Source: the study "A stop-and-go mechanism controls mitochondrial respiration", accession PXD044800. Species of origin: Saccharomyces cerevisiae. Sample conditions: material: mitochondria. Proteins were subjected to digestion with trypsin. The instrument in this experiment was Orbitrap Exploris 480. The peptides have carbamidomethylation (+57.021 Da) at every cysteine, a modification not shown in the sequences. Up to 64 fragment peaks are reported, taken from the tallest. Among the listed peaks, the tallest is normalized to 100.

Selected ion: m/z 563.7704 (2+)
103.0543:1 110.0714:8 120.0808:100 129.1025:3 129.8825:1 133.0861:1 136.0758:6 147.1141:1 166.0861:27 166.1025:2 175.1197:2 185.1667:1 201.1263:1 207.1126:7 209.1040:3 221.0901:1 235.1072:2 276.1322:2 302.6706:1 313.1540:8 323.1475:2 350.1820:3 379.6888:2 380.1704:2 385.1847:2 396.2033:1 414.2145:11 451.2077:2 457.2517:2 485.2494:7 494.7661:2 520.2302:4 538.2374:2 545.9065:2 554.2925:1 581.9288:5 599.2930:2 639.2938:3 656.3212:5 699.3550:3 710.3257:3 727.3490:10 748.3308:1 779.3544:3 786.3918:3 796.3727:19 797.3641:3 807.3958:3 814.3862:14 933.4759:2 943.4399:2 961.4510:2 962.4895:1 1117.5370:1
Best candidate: YLHANGASFF [0.99]
PTMs: none; Elemental formula: C54H71N13O14; Calculated monoisotopic mass: 1125.5243 Da; Precursor mass error: +1.7 ppm; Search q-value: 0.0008; Precursor neutral mass: 1125.526 Da; Order not fixed by the main ion series: Y1-H3
Peak labels: 166.09 (y1), 313.15 (y2), 414.21 (b3), 485.25 (b4), 599.29 (b5), 656.32 (b6), 727.35 (b7), 814.39 (b8), 961.45 (b9), 396.20 (b3-H2O), 639.29 (b6-NH3), 710.33 (b7-NH3), 796.37 (b8-H2O), 797.36 (b8-NH3), 943.44 (b9-H2O), 457.25 (a4), 699.36 (a7), 786.39 (a8), 207.11 (internal-SF-CO), 209.10 (internal-HA), 235.11 (internal-SF), 323.15 (internal-HAN), 380.17 (internal-HANG), 110.07 (imm(H)), 120.08 (imm(F)), 136.08 (imm(Y))